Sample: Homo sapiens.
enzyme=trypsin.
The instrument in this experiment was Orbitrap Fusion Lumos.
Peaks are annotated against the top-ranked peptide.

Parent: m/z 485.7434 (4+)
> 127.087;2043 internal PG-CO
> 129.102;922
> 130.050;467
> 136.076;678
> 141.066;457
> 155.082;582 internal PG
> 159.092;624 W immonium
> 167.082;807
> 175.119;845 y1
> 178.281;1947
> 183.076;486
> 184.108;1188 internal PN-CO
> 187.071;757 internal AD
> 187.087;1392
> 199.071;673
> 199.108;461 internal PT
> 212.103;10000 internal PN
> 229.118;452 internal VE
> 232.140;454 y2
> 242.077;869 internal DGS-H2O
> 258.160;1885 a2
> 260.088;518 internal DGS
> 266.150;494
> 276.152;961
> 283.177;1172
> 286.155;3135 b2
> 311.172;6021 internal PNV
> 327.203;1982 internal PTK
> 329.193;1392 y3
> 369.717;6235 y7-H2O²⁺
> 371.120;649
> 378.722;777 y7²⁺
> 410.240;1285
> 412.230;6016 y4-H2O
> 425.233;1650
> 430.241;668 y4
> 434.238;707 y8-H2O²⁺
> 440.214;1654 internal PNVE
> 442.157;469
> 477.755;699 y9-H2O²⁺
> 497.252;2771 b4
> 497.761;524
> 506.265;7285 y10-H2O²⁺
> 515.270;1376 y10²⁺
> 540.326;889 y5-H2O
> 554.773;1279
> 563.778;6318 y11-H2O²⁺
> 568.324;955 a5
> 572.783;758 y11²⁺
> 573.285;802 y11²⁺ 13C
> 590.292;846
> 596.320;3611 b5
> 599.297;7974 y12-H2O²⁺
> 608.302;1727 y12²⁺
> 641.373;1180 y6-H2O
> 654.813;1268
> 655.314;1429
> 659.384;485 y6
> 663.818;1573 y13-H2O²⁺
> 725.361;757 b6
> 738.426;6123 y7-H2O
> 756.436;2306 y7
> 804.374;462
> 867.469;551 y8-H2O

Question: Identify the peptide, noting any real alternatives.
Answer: VWPNVEADGSEPTKTPGR
Assignment confidence: almost certain
Competing matches: none in contention

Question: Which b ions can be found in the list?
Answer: b2, b4, b5 and b6.

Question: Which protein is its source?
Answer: Phosphatidylinositol 3-kinase catalytic subunit type 3 (PIK3C3, Q8NEB9), residues 145 to 162.

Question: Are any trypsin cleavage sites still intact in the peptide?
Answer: No cut occurred after K14, so the count is 1.